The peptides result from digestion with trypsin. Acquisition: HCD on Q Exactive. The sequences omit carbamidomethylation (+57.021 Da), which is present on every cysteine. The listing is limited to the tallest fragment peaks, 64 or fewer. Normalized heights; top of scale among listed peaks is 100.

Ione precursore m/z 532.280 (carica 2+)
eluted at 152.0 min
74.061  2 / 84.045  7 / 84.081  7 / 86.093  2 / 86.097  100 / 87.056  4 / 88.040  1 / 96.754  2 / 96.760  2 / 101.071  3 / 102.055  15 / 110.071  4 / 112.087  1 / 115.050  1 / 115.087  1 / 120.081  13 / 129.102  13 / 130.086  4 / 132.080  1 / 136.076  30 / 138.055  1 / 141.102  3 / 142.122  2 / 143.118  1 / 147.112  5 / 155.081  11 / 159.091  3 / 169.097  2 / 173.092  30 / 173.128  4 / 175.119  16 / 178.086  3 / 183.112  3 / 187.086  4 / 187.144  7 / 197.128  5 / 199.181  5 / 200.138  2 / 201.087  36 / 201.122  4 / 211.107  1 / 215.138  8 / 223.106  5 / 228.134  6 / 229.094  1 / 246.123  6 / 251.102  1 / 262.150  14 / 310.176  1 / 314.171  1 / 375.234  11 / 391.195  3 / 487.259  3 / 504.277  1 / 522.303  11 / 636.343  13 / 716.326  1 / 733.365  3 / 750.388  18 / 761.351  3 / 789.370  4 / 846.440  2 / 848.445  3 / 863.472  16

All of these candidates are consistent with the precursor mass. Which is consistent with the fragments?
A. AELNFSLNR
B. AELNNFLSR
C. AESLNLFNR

Answer: B (AELNNFLSR). Tally of matched b and y ions: 6 for A, 9 for B and 3 for C.

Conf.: near certain, 99%
Peak assignments: 86.10 [Imm-L/I], 201.09 [b2], 173.09 [a2], 750.39 [y6], 175.12 [y1], 863.47 [y7], 102.06 [Imm-E], 262.15 [y2], 120.08 [Imm-F], 636.34 [y5], 522.30 [y4], 375.23 [y3], 84.05 [Imm-E-18], 228.13 [int LN], 201.12 [int LS], 87.06 [Imm-N], 173.13 [int LS-28], 733.37 [y6-17], 183.11 [int LS-18], 846.44 [y7-17], 200.14 [int LN-28], 112.09 [Imm-R-17], 229.09 [int NN], 314.17 [b3]